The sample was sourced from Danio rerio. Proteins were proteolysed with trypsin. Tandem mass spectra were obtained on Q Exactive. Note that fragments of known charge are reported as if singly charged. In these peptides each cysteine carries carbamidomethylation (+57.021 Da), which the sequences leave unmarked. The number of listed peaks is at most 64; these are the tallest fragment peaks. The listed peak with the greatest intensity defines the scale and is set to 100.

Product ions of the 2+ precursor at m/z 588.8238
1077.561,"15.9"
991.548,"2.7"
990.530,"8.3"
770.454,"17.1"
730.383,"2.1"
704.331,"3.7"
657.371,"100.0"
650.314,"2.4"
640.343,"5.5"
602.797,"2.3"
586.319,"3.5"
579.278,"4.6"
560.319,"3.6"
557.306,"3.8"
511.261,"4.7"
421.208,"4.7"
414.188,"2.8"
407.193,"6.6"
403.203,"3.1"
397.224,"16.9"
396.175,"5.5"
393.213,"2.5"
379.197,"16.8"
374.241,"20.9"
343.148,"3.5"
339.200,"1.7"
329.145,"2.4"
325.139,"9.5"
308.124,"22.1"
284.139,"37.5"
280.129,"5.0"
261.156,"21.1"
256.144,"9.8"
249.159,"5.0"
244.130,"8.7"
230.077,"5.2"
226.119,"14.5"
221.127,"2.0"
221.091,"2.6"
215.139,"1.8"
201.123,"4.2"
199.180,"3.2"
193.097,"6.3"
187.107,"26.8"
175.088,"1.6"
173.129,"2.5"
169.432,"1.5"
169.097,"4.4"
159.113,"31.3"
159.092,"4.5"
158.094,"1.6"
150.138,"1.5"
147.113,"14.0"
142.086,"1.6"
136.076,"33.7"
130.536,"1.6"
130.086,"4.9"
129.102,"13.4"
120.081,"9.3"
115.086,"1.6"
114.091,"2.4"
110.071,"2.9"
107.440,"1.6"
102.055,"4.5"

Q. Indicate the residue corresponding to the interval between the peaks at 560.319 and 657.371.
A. The gap equals 97.052 and corresponds to proline (P), which has a residue mass of 97.053.

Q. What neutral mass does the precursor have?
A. 1175.633 Da, the result of (m/z minus 1.00728) times 2.

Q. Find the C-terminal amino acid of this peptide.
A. Lysine, i.e. K.

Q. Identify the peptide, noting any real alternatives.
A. VSGYIPWINK - almost certain

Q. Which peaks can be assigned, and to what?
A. 657.37 is y5, 284.14 is internal PW, 136.08 is imm Y, 159.11 is a2, 187.11 is b2, 308.12 is internal SGY, 261.16 is y2, 374.24 is y3, 770.45 is y6, 397.22 is internal IPW, 379.20 is a4, 226.12 is b3-H2O, 147.11 is y1, 129.10 is y1-H2O, 256.14 is internal PW-CO, 244.13 is b3, 407.19 is b4, 193.10 is internal GY-CO, 640.34 is y5-NH3, 130.09 is y1-NH3, 421.21 is internal SGYI, 159.09 is imm W, 169.10 is b2-H2O, 560.32 is y4, 221.09 is internal GY

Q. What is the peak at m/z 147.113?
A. m/z 147.113 is due to y1, that is, the last residue (K), charge 1+.